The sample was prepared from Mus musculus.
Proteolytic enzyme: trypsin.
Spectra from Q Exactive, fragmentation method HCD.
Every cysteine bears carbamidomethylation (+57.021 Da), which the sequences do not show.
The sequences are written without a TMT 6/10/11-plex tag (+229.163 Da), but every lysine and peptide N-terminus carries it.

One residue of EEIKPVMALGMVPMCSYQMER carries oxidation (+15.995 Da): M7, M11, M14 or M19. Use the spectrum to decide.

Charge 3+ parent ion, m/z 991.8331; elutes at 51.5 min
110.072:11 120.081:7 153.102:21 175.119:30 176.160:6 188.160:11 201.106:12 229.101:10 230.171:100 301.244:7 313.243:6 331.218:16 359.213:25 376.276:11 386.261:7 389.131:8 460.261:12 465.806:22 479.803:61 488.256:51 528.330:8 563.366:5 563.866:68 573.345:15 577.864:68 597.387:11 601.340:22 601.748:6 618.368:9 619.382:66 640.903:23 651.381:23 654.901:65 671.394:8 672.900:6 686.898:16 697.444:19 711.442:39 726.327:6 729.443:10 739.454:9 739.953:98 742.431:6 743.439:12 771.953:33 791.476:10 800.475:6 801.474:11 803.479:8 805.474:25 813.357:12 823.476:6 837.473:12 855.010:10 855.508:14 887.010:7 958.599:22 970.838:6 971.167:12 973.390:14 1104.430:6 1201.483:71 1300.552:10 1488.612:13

Putting the modification on M7 matches b7++ at 651.381, b8++ at 686.898 and b10++ at 771.953; putting it on M11 does not. A modification at M7 accounts for b7++ at 651.381, b10++ at 771.953 and y9 at 1201.483, whereas one at M14 does not. When tested against b7++ at 651.381, b10++ at 771.953 and y9 at 1201.483, the placement at M7 holds and the placement at M19 does not. It sits on M7: EEIKPVM(ox)ALGMVPMCSYQMER.

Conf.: high
Identified fragments:
- 230.171: whole tag
- 1201.483: y9
- 577.864: b6++
- 479.803: b4++
- 488.256: b2
- 771.953: b10++
- 175.119: y1
- 359.213: b1
- 651.381: b7++
- 601.340: b3
- 958.599: b4
- 697.444: internal-EIKP
- 686.898: b8++
- 331.218: a1
- 573.345: a3
- 973.390: y7
- 1488.612: y12
- 460.261: a2
- 201.106: internal-PM-CO
- 743.439: b9++
- 837.473: b11++
- 813.357: y6
- 229.101: internal-PM
- 1300.552: y10
- 389.131: internal-PMC
- 528.330: b5++
- 887.010: b12++
- 726.327: y5
- 1104.430: y8